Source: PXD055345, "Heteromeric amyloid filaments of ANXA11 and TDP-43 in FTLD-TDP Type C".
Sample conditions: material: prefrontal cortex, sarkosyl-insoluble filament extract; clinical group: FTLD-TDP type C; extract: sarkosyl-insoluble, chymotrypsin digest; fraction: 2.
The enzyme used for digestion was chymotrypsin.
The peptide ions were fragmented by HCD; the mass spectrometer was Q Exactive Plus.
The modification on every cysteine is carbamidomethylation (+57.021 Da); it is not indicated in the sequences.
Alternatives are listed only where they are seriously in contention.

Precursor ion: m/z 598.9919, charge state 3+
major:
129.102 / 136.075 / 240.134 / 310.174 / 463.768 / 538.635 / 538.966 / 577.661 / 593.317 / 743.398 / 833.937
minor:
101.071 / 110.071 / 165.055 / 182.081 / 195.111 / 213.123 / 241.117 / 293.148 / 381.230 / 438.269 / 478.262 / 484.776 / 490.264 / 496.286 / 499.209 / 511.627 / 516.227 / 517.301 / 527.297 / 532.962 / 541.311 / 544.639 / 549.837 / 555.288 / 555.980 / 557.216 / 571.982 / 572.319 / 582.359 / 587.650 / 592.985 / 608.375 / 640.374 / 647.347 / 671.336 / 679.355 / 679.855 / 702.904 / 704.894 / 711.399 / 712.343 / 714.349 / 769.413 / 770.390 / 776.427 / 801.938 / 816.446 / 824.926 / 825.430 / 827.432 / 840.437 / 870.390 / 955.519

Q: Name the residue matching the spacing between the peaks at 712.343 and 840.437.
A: The step is 128.094; lysine (K) has residue mass 128.095 and matches it.

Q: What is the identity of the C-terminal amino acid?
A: Tyrosine (Y).

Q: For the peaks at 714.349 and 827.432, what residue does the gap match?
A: The spacing of 113.083 matches leucine or isoleucine (L/I), whose residue mass is 113.084.

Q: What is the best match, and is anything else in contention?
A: KEEEPVKKIM[+15.9949]EKKY, probability 99%

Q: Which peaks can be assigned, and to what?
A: 136.075 [imm(Y)], 182.081 [y1], 240.134 [b2-H2O], 241.117 [b2-NH3], 293.148 [y2-NH3], 310.174 [y2], 438.269 [y3], 478.262 [y7++], 484.776 [b8++], 499.209 [b4-NH3], 516.227 [b4], 541.311 [b9++], 577.661 [precursor-CH4SO+++], 592.985 [precursor-H2O+++], 593.317 [precursor-NH3+++], 608.375 [y10-CH4SO++], 640.374 [y10++], 679.355 [b11++], 679.855 [b11++ iso1], 704.894 [y11++], 712.343 [b6], 714.349 [y5], 743.398 [b12++], 769.413 [y12++], 801.938 [y13-CH4SO++], 824.926 [y13-H2O++], 825.430 [y13-NH3++], 827.432 [y6], 833.937 [y13++], 840.437 [b7], 955.519 [y7]

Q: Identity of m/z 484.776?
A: It is b8++ at m/z 484.776: the first 8 residues (KEEEPVKK), charge 2+.

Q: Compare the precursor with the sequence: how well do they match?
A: m/z calculated: 598.9939. Resulting error: -3.3 ppm.